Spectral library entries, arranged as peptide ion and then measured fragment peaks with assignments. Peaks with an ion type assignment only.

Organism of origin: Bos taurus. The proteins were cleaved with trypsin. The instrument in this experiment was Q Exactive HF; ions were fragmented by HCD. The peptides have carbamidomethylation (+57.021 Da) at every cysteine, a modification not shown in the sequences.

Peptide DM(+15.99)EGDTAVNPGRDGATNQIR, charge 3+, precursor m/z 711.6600
936.454(100) y18++ 13C
871.432(76) y17++
935.953(66) y18++
263.069(62) b2+
785.413(51) y15++
592.809(33) y11++
759.412(30) y7+
734.889(30) y14++
649.833(29) y12++
699.353(24) y13++
842.911(23) y16++
927.431(21) y18-NH3++
199.071(17) b2-CH4SO+
926.936(16) y18-H2O++
392.112(13) b3+
416.258(11) y3+
862.912(11) y17-NH3++
328.113(10) b3-CH4SO+
Certainty: secure, 99%